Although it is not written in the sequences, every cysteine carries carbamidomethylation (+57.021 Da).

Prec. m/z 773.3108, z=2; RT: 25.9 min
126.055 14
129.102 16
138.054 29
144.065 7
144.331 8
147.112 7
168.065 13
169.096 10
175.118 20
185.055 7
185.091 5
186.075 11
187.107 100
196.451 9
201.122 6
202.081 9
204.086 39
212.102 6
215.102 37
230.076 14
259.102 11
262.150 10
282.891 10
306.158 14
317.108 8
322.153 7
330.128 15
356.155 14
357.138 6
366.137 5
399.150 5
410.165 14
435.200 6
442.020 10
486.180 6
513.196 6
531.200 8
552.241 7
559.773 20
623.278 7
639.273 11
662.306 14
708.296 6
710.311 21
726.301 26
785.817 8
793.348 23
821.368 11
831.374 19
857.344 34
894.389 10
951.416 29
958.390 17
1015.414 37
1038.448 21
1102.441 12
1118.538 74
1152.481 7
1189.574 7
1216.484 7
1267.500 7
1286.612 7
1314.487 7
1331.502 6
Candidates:
1. DVDNSGTMSSTEM(ox)R [likely]
2. DVDNSGTM(ox)SSTEMR [long shot]
Same sequence; the site is what is uncertain.
From protein: Calpain-2 catalytic subunit (CAPN2, A0A671TFU1)
Organism: Sparus aurata
Measured neutral mass: 1544.607 Da
Peak labels for the first candidate: {"a2": 187.11, "b2": 215.10, "y9": 1015.41, "y7": 857.34, "y9-CH4SO": 951.42, "y6": 726.30, "y7-CH4SO": 793.35, "y10-CH4SO": 1038.45, "y1": 175.12, "y8": 958.39, "b3": 330.13, "y6-CH4SO": 662.31, "y10": 1102.44, "internal NSG": 259.10, "y5": 639.27, "y8-CH4SO": 894.39, "internal DNS": 317.11, "b5": 531.20, "y11": 1216.48, "y12-NH3": 1314.49, "y11-CH4SO": 1152.48, "y4": 552.24, "y2": 322.15, "y6-H2O": 708.30, "b5-H2O": 513.20, "y12": 1331.50}

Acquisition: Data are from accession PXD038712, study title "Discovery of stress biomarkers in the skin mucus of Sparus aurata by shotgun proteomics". Source organism: Sparus aurata. Sample details: material: skin mucus; treatment: hypoxia. The sample was digested using trypsin. Acquisition instrument: Q Exactive.